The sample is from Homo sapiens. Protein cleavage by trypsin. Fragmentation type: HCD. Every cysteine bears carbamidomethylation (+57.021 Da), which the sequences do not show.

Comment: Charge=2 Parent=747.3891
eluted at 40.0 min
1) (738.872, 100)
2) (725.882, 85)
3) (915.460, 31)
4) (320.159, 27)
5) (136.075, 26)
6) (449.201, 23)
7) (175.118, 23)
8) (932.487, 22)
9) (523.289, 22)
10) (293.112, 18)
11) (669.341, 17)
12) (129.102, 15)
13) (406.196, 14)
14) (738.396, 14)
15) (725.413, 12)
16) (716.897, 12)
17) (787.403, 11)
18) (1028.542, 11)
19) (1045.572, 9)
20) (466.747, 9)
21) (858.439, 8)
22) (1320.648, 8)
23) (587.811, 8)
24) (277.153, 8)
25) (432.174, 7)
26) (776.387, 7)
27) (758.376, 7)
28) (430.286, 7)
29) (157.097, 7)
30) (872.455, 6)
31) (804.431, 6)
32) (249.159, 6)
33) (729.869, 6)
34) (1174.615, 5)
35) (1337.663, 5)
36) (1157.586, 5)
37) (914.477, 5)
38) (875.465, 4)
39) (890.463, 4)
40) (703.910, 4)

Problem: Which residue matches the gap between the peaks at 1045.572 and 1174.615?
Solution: Peak-to-peak difference 129.043; matches glutamate (E), residue mass 129.043.

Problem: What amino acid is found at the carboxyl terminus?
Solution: Arginine, symbol R.

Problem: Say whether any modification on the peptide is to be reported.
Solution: Yes, record carbamylation on the N-terminus.

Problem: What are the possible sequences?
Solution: [Carbamyl]-LYEIGAGTSEVRR
Chance of being right: 0.99
Alternative assignments: n/a

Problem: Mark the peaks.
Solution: y1 = 175.118, y3 = 430.286, y7 = 804.431, y8 = 875.465, y9 = 932.487, y9^2+ = 466.747, y10 = 1045.572, y10^2+ = 523.289, y11 = 1174.615, y11^2+ = 587.811, y12^2+ = 669.341, b1 = 157.097, b2 = 320.159, b3 = 449.201, y7-NH3 = 787.403, y8-NH3 = 858.439, y9-H2O = 914.477, y9-NH3 = 915.460, y10-NH3 = 1028.542, y11-NH3 = 1157.586, y12-NH3 = 1320.648, a1 = 129.102, precursor-NH3^2+ = 738.872, internal YE = 293.112, internal YEI = 406.196, Y immonium = 136.075

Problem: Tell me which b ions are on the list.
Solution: b1, b2 and b3.

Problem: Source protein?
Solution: Isovaleryl-CoA dehydrogenase, mitochondrial (IVD, P26440), residues 402 to 414.

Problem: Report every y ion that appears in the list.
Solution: y1, y3, y7, y8, y9, y10, y11 and y12.

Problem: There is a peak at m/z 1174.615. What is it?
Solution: Ion y11 is the peak at m/z 1174.615: the last 11 residues (EIGAGTSEVRR), charge 1+.